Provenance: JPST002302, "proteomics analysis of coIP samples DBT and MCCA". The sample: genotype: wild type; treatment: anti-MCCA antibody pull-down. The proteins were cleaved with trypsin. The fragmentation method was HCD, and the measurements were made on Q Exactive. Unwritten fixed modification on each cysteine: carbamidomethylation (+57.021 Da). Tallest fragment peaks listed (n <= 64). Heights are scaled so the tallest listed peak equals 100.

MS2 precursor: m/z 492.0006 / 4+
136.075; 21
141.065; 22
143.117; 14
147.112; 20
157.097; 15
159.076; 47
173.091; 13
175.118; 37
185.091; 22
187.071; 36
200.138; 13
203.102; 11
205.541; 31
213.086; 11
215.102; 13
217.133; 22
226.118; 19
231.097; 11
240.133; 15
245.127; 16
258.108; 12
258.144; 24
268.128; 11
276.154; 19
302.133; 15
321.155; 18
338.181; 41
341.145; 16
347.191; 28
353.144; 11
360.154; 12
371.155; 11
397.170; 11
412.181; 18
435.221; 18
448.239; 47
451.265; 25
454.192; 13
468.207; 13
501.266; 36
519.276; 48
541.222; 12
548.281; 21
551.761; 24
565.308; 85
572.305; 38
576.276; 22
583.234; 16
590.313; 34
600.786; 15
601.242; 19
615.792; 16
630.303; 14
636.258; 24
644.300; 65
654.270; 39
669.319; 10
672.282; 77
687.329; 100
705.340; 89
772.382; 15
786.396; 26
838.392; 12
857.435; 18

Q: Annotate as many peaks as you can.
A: {"y1 +R": 175.118, "y2 +Y": 338.181, "y3 +I": 451.265, "y4 +N": 565.308, "b2 +SP": 185.091, "b9(2+)": 551.761, "b10(2+) +Q": 615.792, "b11(2+) +G": 644.300, "y2-NH3": 321.155, "y4-NH3": 548.281, "a2": 157.097, "int PDQ": 341.145, "imm. Y": 136.075}

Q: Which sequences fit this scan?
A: SPQHFHRPDQGINIYR, probability 99%

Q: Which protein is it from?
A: Actin-binding LIM protein 1 (Ablim1, E9Q9C7), residues 397 to 412.

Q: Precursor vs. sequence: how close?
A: Against the calculated m/z of 492.0014, the error is -1.6 ppm.

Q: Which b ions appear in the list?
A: b2, b9, b10 and b11.